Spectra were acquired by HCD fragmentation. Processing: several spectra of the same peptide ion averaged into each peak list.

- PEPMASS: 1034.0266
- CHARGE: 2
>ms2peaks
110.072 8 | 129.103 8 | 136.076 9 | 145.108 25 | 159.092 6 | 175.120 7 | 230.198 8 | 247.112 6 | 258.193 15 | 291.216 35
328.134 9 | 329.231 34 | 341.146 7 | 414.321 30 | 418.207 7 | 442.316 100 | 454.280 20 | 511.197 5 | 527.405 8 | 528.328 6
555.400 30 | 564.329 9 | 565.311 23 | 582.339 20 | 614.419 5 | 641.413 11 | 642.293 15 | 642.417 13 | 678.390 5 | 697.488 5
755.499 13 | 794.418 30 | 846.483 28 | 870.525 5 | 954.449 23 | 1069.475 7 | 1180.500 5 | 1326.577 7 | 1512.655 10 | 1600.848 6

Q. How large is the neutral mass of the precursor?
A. 2066.039 Da, calculated as (m/z − 1.00728) × 2.

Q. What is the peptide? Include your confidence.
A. {"[iTRAQ4plex]-IALIWEQDC[Carbamidomethyl]PDQYK[iTRAQ4plex]": "99%"}

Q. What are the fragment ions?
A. Y immonium (136.076); cleaved tag (145.108); W immonium (159.092); a1 (230.198); b1 (258.193); y1 (291.216); b2 (329.231); PDQ internal (341.146); a3 (414.321); b3 (442.316); y2 (454.280); a4 (527.405); b4 (555.400); y3-H2O (564.329); y3-NH3 (565.311); y3 (582.339); y5 (794.418); b6 (870.525); y6 (954.449); y7 (1069.475); y8-NH3 (1180.500); y9 (1326.577); y10 (1512.655)

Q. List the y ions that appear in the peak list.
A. y1, y2, y3, y5, y6, y7, y9 and y10.

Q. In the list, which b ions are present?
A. b1, b2, b3, b4 and b6.

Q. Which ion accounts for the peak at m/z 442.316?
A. It is b3 at m/z 442.316: the first 3 residues (IAL), charge 1+.